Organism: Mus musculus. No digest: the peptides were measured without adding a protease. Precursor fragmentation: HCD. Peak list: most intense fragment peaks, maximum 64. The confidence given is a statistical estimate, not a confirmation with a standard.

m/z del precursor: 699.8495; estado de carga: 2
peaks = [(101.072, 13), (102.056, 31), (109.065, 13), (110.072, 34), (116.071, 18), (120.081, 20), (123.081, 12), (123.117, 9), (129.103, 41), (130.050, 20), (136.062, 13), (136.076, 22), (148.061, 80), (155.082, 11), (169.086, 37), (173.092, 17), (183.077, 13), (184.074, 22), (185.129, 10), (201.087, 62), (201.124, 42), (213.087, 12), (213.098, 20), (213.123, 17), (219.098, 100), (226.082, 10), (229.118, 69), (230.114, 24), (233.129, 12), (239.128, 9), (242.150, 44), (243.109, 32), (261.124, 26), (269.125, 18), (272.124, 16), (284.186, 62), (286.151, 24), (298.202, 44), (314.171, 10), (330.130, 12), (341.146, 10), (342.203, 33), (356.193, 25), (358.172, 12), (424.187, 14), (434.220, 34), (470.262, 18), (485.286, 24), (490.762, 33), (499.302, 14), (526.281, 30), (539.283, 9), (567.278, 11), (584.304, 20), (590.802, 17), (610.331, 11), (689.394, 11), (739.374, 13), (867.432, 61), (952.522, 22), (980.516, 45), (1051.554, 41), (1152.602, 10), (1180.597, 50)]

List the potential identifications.
ERPLNEQIAEAE [very high, 98%]

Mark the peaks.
[(101.072, "Imm-Q"), (102.056, "a_1"), (130.050, "y_1-H2O"), (148.061, "y_1"), (185.129, "IA internal"), (201.087, "y_2-H2O"), (219.098, "y_2"), (242.150, "QI internal"), (269.125, "b_2-NH3"), (272.124, "AEA internal"), (286.151, "b_2"), (314.171, "IAE internal"), (330.130, "y_3-H2O"), (434.220, "b_7 2+"), (490.762, "b_8 2+"), (526.281, "b_9 2+"), (590.802, "b_10 2+"), (610.331, "b_5"), (739.374, "b_6"), (867.432, "b_7"), (952.522, "a_8"), (980.516, "b_8"), (1051.554, "b_9"), (1152.602, "a_10"), (1180.597, "b_10")]

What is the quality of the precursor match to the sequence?
With a calculated m/z of 699.8466, the error comes to +4.1 ppm.

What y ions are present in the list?
y1 and y2.

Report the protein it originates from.
Secretogranin-3 (Scg3, P47867), residues 42 to 53.